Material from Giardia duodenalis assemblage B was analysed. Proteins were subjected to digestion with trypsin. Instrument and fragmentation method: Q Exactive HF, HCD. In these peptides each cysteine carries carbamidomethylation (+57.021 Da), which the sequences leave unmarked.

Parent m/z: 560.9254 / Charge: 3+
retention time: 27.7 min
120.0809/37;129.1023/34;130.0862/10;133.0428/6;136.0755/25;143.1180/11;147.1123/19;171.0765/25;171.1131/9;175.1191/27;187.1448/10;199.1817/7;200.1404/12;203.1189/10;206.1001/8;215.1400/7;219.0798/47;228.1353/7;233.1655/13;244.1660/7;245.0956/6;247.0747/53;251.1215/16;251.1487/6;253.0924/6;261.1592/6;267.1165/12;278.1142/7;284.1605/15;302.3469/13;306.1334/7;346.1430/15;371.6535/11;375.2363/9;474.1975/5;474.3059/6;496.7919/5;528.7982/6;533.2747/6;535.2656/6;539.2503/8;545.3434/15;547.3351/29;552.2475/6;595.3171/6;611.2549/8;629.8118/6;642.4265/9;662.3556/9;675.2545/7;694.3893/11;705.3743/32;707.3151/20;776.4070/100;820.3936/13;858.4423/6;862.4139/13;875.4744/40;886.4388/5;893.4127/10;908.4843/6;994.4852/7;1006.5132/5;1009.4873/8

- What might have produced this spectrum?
  M[+15.9949]FQDHMVNDFRPK
Confidence: almost certain

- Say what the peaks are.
  120.0809: imm(F)
129.1023: y1-H2O
130.0862: y1-NH3
147.1123: y1
244.1660: y2
267.1165: a2
474.1975: b4-CH4SO
547.3351: y4
611.2549: b5-CH4SO
662.3556: y5
675.2545: b5
776.4070: y6
858.4423: y7-NH3
875.4744: y7
1006.5132: y8
Probable second peptide in the scan: DMVACAVVTR [z=2] - y1 175.1191, b2 247.0747, b3 346.1430, y3 375.2363, y4 474.3059, y5 545.3434, y6 705.3743